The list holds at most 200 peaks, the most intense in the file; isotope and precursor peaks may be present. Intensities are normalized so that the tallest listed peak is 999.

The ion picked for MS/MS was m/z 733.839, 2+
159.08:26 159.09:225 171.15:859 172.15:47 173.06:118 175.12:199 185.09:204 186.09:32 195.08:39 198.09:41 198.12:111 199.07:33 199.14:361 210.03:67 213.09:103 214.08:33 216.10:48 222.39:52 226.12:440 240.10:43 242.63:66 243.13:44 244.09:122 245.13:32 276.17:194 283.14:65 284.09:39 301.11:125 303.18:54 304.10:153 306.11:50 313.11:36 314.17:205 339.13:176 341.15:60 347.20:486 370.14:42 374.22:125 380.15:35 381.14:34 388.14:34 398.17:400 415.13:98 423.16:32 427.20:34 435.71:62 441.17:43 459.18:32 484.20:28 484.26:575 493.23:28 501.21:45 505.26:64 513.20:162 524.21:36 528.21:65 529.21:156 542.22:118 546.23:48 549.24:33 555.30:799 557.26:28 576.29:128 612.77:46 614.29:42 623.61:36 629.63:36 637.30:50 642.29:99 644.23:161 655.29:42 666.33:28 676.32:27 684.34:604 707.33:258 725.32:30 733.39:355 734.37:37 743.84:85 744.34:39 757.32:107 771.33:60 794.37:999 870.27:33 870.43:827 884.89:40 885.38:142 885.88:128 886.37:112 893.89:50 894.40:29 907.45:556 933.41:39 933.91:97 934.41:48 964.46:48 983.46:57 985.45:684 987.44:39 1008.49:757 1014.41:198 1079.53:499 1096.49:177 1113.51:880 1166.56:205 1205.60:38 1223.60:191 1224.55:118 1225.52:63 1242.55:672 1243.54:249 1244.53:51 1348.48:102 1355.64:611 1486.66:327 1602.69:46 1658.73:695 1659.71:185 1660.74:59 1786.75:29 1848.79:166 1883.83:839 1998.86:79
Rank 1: DGAGSATLSMAMAGAR
Probability correct: 99%
Share of listed intensity explained: 22% | Cleavages seen: 14 of 15
Annotation:
m/z 173.06: b2
m/z 175.12: y1
m/z 186.09: internal GAG
m/z 216.10: a3
m/z 244.09: b3
m/z 301.11: b4
m/z 303.18: y3
m/z 370.14: b5-18
m/z 374.22: y4
m/z 388.14: b5
m/z 441.17: b6-18
m/z 459.18: b6
m/z 505.26: y5
m/z 542.22: b7-18
m/z 576.29: y6
m/z 676.32: y15^2
m/z 707.33: y7
m/z 725.32: p-17^2
m/z 794.37: y8
m/z 907.45: y9
m/z 1008.49: y10
m/z 1079.53: y11
m/z 1166.56: y12
m/z 1223.60: y13

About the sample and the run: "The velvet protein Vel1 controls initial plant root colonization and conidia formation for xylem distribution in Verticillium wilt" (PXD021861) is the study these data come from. The sample is from Verticillium dahliae JR2. The proteins were cleaved with trypsin. Acquired on Q Exactive HF. Peaks come from MaxQuant's processed lists, in which most multiply charged fragments are given as 1+.